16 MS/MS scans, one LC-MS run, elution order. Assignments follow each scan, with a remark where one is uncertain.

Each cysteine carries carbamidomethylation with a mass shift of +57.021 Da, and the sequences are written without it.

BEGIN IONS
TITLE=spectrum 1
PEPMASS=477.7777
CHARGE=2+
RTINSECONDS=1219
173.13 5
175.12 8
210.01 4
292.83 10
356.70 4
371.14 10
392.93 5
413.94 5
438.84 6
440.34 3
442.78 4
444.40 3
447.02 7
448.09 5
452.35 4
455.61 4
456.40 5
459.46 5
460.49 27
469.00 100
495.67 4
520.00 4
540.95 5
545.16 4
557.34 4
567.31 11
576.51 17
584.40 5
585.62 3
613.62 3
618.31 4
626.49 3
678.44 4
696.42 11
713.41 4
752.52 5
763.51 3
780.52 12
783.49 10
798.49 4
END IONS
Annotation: none
Ranking: unassigned
Observed mass: 953.541 Da

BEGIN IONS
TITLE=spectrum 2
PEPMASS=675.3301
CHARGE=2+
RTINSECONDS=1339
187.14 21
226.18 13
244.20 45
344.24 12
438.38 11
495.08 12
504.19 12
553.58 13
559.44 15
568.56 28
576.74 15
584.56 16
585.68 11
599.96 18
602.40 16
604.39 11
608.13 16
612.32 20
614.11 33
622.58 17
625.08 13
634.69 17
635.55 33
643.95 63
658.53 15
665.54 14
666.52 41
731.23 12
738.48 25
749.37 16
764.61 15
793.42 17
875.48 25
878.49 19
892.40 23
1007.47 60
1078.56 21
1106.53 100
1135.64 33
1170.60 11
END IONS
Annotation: a2 (187.14) | y2-H2O (226.18) | y2 (244.20) | b3 (344.24) | y7^2 (438.38) | y9-H2O^2 (559.44) | y9^2 (568.56) | b10^2 (602.40) | b5 (612.32) | y10^2 (625.08) | precursor-H2O^2 (666.52) | y6 (738.48) | b6 (749.37) | y7 (875.48) | b7 (878.49) | b8 (1007.47) | a9 (1078.56) | b9 (1106.53) | y9 (1135.64)
Ranking:
- TIEMHHEEVPK, probability 99%
Mods: none
Intensity explained: 58%
Observed mass: 1348.646 Da
Stretches of unproven order: none

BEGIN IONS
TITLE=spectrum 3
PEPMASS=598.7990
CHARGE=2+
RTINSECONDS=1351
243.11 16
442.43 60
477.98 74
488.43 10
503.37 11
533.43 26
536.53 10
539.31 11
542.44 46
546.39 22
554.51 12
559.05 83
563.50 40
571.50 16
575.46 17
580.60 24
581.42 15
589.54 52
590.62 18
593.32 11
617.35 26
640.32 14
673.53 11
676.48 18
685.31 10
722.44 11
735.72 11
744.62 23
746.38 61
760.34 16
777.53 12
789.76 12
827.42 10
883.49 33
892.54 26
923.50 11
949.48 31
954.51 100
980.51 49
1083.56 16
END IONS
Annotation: b2 (243.11) | y7^2 (442.43) | y8^2 (477.98) | y4 (488.43) | y9-H2O^2 (533.43) | y9^2 (542.44) | precursor-H2O^2 (589.54) | y5 (617.35) | y6 (746.38) | y7 (883.49) | a8 (923.50) | y8 (954.51) | y9 (1083.56)
Ranking:
- IEAHEEELAR, probability 95%
Mods: none
Intensity explained: 49%
Observed mass: 1195.583 Da
Stretches of unproven order: E7-R10

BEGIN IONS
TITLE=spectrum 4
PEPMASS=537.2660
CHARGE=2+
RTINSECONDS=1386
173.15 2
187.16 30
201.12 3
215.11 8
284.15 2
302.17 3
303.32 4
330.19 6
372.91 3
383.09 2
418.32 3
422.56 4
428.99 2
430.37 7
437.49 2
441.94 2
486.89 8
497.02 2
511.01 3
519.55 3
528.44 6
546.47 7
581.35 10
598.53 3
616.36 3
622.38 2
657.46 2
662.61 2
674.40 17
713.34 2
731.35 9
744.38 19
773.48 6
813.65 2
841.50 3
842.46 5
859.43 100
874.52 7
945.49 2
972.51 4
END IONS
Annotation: a2 (187.16) | b2 (215.11) | a3 (302.17) | y2 (303.32) | b3 (330.19) | y5^2 (372.91) | y3 (418.32) | y6^2 (430.37) | y7^2 (486.89) | precursor-H2O^2 (528.44) | y4 (581.35) | y5 (744.38) | y6-H2O (841.50) | y6-NH3 (842.46) | y6 (859.43) | y7 (972.51)
Ranking:
- TIDYYDRK, probability 98%
Mods: none
Intensity explained: 71%
Observed mass: 1072.517 Da
Stretches of unproven order: R7-K8

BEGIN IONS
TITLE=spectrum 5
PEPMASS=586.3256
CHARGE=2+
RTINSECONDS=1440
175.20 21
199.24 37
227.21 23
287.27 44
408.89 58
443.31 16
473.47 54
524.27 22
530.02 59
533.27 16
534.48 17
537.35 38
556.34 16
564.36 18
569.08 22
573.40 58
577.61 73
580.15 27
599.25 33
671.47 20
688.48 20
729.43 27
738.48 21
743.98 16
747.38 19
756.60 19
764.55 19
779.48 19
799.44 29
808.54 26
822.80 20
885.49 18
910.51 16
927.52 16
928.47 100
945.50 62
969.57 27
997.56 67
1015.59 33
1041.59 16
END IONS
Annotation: y1 (175.20) | a2 (199.24) | b2 (227.21) | y4^2 (287.27) | y6^2 (408.89) | y3-NH3 (443.31) | y7^2 (473.47) | y8^2 (530.02) | y4-NH3 (556.34) | y4 (573.40) | precursor-H2O^2 (577.61) | b5 (599.25) | y5-NH3 (671.47) | y5 (688.48) | y6-NH3 (799.44) | y7-H2O (927.52) | y7-NH3 (928.47) | y7 (945.50) | a8 (969.57) | b8 (997.56) | y8-NH3 (1041.59)
Ranking:
- LIEQDIRER, probability 98%
Mods: none
Intensity explained: 67%
Observed mass: 1170.637 Da
Stretches of unproven order: I6-E8

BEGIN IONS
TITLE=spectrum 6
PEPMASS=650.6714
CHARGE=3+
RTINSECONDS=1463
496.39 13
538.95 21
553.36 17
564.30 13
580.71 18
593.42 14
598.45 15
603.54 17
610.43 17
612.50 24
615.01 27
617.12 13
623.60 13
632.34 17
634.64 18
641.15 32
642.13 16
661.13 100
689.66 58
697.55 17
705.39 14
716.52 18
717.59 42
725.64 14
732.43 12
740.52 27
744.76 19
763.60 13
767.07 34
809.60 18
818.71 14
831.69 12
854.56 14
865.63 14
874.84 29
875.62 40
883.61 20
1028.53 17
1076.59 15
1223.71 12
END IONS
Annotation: none
Ranking: no peptide assigned
Observed mass: 1948.992 Da

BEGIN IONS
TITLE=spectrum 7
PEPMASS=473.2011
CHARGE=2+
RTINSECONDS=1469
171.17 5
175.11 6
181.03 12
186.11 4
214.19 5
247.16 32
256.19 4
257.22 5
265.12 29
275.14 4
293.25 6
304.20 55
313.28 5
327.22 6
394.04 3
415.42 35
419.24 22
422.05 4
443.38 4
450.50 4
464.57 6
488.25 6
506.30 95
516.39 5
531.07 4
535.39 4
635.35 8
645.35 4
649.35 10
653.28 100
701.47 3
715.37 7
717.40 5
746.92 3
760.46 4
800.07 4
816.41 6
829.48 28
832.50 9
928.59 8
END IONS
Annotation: y1 (175.11) | a2 (265.12) | b2-H2O (275.14) | b2 (293.25) | y2 (304.20) | y5^2 (327.22) | y3 (419.24) | y4-H2O (488.25) | y4 (506.30) | y5-H2O (635.35) | y5 (653.28) | y6 (816.41)
Ranking:
- EYFSDER, probability 99%
Mods: none
Intensity explained: 60%
Observed mass: 944.388 Da
Stretches of unproven order: none

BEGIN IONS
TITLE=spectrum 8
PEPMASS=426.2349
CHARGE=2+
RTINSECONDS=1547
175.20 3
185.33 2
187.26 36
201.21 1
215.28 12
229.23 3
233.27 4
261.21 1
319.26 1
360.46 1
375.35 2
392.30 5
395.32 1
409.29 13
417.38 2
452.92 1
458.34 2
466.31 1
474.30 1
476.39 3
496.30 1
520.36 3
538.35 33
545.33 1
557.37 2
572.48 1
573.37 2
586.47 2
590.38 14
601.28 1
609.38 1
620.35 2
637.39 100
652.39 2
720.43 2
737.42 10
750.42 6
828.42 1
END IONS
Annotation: y1 (175.20) | a2 (187.26) | b2 (215.28) | y2-NH3 (229.23) | y3-NH3 (392.30) | y3 (409.29) | precursor-H2O^2 (417.38) | y4-H2O (520.36) | y4 (538.35) | y5-NH3 (620.35) | y5 (637.39) | y6 (750.42)
Ranking:
- TLVEYAR, probability 90%
Mods: none
Intensity explained: 78%
Observed mass: 850.455 Da
Stretches of unproven order: Y5-A6

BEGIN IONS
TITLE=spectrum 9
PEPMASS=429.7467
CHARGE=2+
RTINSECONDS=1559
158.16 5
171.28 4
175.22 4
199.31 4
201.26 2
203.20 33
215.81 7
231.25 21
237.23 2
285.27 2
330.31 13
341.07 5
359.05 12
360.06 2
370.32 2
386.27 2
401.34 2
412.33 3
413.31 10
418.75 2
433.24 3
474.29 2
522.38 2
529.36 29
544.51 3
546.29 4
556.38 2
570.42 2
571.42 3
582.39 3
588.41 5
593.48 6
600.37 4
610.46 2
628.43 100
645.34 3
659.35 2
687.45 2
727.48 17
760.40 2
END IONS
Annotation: y1-NH3 (158.16) | y1 (175.22) | a2 (203.20) | y4^2 (215.81) | b2 (231.25) | b3 (330.31) | a4 (401.34) | y4-H2O (412.33) | y4-NH3 (413.31) | y5 (529.36) | y6-H2O (610.46) | y6 (628.43) | y7 (727.48)
Ranking:
- MVVVPASR, probability 90%
Mods: none
Intensity explained: 75%
Observed mass: 857.479 Da
Stretches of unproven order: P5-S7

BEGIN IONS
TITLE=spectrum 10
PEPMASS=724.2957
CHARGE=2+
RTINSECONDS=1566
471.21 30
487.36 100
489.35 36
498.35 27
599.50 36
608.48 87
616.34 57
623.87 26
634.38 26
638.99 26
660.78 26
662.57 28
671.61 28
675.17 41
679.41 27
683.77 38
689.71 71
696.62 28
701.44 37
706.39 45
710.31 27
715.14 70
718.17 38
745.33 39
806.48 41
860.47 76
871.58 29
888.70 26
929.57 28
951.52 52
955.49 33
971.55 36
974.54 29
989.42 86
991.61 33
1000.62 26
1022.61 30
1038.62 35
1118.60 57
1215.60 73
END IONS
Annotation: none
Ranking: no confident match
Observed mass: 1446.577 Da

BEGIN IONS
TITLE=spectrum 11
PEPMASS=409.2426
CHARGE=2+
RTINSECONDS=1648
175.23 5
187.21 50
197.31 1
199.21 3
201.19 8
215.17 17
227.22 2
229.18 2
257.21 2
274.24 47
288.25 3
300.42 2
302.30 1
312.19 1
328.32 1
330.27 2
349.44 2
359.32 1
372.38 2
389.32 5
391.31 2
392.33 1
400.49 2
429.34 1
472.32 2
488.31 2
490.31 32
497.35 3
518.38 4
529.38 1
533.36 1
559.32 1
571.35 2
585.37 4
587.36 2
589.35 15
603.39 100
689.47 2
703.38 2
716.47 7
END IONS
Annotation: y1 (175.23) | a2 (187.21) | b2 (215.17) | y2 (274.24) | y3 (389.32) | precursor-H2O^2 (400.49) | y4 (490.31) | y5-H2O (585.37) | y5 (603.39) | y6 (716.47)
Ranking:
- TLITDVR, probability 98%
Mods: none
Intensity explained: 78%
Observed mass: 816.471 Da
Stretches of unproven order: none

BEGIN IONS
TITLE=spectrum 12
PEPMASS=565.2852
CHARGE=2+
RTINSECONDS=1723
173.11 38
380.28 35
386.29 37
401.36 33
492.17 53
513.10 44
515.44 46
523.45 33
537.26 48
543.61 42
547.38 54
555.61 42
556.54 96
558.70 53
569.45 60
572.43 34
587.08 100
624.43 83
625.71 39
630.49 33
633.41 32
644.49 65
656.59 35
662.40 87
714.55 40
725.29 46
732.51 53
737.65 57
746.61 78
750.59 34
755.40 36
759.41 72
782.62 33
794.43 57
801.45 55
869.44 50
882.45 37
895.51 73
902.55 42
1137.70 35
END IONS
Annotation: none
Ranking: not identified
Observed mass: 1128.556 Da

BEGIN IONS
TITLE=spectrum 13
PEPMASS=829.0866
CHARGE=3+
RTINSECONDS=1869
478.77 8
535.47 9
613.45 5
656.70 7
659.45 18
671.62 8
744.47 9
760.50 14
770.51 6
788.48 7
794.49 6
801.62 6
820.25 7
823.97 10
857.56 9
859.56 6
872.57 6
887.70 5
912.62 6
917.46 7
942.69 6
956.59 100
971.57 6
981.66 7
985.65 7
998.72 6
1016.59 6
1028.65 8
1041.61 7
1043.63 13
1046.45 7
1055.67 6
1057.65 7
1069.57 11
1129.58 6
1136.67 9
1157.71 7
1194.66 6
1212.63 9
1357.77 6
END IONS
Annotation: b6 (613.45) | y7 (659.45) | y8 (760.50) | y9 (859.56) | y18^2 (872.57) | y10 (956.59) | b10-NH3 (1041.61) | y11 (1055.67) | b11 (1129.58) | b12-H2O (1212.63)
Ranking:
- LAESIVENSDATEAVPVTPAGGTTR, probability 90%
Mods: none
Intensity explained: 44%
Observed mass: 2484.238 Da
Stretches of unproven order: L1-V6, N8-A11, T12-A14, P19-R25

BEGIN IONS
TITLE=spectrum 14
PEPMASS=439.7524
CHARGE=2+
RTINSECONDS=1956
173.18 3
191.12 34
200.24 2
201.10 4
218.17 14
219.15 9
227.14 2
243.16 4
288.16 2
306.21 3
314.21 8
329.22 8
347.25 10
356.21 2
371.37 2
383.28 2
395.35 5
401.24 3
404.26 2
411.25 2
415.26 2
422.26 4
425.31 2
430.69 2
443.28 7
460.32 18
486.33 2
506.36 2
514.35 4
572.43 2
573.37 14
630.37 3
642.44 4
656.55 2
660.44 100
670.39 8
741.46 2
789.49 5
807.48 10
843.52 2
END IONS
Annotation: a2 (191.12) | y2 (218.17) | b2 (219.15) | b3-H2O (288.16) | b3 (306.21) | y3-H2O (329.22) | y3 (347.25) | b4-H2O (401.24) | y7^2 (404.26) | y4-NH3 (443.28) | y4 (460.32) | b5-H2O (514.35) | y5 (573.37) | y6-H2O (642.44) | y6 (660.44) | y7-H2O (789.49) | y7 (807.48)
Ranking:
- AFSLLEAK, probability 95%
Mods: none
Intensity explained: 78%
Observed mass: 877.490 Da
Stretches of unproven order: A7-K8

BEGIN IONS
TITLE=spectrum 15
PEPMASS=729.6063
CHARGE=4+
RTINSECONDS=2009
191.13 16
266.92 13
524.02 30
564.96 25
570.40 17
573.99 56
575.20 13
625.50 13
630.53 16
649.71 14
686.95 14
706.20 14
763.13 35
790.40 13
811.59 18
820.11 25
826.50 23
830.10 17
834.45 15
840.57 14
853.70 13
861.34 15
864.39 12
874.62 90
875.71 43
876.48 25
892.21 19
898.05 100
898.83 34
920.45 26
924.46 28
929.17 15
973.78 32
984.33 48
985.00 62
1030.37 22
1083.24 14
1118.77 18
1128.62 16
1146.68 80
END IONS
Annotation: none
Ranking: no peptide assigned
Observed mass: 2914.396 Da

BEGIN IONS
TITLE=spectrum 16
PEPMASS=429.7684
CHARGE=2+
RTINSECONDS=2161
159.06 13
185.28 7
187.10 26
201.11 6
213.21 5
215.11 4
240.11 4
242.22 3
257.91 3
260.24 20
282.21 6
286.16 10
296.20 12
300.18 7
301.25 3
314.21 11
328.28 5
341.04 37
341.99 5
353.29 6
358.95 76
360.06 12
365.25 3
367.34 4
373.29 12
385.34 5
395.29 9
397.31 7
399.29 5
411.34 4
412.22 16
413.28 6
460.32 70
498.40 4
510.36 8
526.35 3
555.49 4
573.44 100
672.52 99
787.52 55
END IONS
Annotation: a2 (159.06) | b2 (187.10) | y2-H2O (242.22) | y2 (260.24) | b3 (286.16) | b4-H2O (367.34) | y3 (373.29) | y5-H2O (555.49) | y5 (573.44) | y6 (672.52) | y7 (787.52)
Ranking:
- ADVVTLLK, probability 90%
Mods: none
Intensity explained: 50%
Observed mass: 857.522 Da
Stretches of unproven order: V4-T5, L7-K8

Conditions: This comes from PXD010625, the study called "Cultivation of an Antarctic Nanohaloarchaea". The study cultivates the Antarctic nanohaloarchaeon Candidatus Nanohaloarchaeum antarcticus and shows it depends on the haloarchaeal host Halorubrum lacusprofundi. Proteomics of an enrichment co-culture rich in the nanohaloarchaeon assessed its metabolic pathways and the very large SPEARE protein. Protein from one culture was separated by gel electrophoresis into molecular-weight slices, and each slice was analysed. Cell pellet bead-beaten in RIPA buffer; proteins separated on 3-8% Tris-acetate gel, silver-stained, sliced by size range, reduced, alkylated, trypsin-digested in gel; nanoLC-MS/MS on Orbitrap Fusion Lumos. Sample details: run type: fraction series; organism: Candidatus Nanohaloarchaeum antarcticus with Halorubrum lacusprofundi (enrichment co-culture); material: cells (whole cell protein extract); extract: SDS-PAGE gel slice, in-gel trypsin digest; fraction: gel slice 52-95 kDa. The peptides result from digestion with trypsin. Which instrument? Orbitrap Fusion Lumos. Low-resolution MS/MS; allow 0.5 m/z on fragment masses.